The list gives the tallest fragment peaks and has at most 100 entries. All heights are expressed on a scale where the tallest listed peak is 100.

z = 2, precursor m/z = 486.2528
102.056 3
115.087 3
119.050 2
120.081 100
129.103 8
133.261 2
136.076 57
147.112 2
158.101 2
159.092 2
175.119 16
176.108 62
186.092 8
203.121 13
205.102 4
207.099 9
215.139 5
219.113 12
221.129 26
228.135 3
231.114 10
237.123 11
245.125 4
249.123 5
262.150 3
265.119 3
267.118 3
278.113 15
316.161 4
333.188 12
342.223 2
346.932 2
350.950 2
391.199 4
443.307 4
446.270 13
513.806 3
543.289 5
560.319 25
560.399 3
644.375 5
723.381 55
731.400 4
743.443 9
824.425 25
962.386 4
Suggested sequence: FTYNLASR (confidence 99%)
Precursor mass error: +3.9 ppm | Explained intensity: 69% | Bond coverage: 7 of 7 | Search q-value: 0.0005 | Order taken from the database: none
Ions assigned: 120.081 [F immonium], 136.076 [Y immonium], 175.119 [y1], 221.129 [a2], 228.135 [int. NL], 231.114 [b2-18], 237.123 [int. TY-28], 245.125 [y2-17], 249.123 [b2], 262.150 [y2], 265.119 [int. TY], 278.113 [int. YN], 316.161 [y3-17], 333.188 [y3], 391.199 [int. YNL], 446.270 [y4], 543.289 [y5-17], 560.319 [y5], 723.381 [y6], 824.425 [y7]

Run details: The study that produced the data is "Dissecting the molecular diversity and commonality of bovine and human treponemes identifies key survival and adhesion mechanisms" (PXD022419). Experimental condition: material: cell pellet. The sample was digested using trypsin. Acquisition instrument: Q Exactive.